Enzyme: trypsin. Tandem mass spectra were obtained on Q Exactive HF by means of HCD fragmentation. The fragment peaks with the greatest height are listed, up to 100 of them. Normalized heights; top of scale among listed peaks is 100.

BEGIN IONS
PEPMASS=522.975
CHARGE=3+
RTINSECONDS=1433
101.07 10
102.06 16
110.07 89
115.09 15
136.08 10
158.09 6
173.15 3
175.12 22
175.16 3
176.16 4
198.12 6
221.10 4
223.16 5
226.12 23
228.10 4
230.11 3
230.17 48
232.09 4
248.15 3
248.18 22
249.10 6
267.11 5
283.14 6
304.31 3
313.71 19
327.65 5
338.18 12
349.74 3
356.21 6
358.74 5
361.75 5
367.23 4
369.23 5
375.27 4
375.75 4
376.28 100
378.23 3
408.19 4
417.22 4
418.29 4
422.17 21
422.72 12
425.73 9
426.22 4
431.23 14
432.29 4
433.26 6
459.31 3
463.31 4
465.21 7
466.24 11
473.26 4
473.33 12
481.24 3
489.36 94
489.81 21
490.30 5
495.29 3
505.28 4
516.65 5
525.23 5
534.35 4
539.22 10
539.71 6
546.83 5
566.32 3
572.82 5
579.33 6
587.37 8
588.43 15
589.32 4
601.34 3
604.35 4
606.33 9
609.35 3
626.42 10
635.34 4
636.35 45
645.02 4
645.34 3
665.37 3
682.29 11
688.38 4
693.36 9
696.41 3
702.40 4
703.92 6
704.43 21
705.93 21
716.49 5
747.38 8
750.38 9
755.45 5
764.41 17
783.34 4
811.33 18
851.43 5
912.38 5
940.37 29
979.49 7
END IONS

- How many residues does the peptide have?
  Length: 11 residues.

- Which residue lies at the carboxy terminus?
  Residue: lysine (K).

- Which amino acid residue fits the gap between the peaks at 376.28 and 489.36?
  A gap of 113.08 fits leucine or isoleucine (L/I), residue mass 113.08.

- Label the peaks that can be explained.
  376.28 (y1 +K[TMT6plex]), 489.36 (y2 +L), 588.43 (y3 +V), 716.49 (y4 +Q), 358.74 (y4^2+), 505.28 (b3 +[TMT6plex]-SST), 606.33 (b4 +T), 693.36 (b5 +S), 750.38 (b6 +G), 851.43 (b7 +T), 979.49 (b8 +Q), 665.37 (a5), 101.07 (imm(Q)), 230.17 (cleaved tag)

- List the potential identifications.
  [TMT6plex]-SSTTSGTQVLK[TMT6plex]
Assignment confidence: 0.99
Also possible: none found

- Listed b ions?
  b3, b4, b5, b6, b7 and b8.

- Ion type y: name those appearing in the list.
  y1, y2, y3 and y4.

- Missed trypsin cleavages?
  Zero.